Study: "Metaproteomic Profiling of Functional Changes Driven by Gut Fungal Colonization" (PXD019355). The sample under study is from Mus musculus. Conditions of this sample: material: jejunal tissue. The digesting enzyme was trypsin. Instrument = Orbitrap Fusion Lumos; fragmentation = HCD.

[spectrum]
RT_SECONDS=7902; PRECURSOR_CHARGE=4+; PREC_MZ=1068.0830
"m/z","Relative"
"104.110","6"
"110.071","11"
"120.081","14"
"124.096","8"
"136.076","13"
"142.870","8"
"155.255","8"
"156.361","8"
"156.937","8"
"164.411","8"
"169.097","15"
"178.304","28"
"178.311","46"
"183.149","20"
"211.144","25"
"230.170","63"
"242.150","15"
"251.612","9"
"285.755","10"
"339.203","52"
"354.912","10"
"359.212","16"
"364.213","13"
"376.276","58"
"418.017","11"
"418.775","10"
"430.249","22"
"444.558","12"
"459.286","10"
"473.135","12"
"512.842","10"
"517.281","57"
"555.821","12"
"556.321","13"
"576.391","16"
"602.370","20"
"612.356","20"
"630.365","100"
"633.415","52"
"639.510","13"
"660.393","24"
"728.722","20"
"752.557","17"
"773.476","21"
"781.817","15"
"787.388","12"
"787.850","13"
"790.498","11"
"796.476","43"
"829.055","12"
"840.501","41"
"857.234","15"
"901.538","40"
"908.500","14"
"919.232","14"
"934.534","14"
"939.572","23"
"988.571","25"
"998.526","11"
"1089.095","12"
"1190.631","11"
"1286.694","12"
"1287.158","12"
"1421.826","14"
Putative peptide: (tmt)-EASIPIVNGLSDLYHPIQILADYLTLQEHYGSLK(tmt)
Estimated confidence: 0.90
Modifications: a TMT 6/10/11-plex tag on the N-terminus and a TMT 6/10/11-plex tag on K34; Monoisotopic mass: 4268.3139 Da; Mass error: -2.6 ppm; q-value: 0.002; Species: Mus musculus; Precursor neutral mass: 4268.303 Da; Residues the ladder does not order: P5-I6, N8-Q18, I19-L26, Q27-H29, S32-L33
Peak assignments: 110.071 imm. H; 136.076 imm. Y; 230.170 whole tag; 339.203 int. PIQ; 359.212 b1; 376.276 y1; 430.249 b2; 517.281 b3; 576.391 y3; 602.370 a4; 612.356 b4-18; 630.365 b4; 633.415 y4; 796.476 y5; 840.501 b6; 939.572 b7; 1089.095 b18^2; 1190.631 y8; 1286.694 y9-17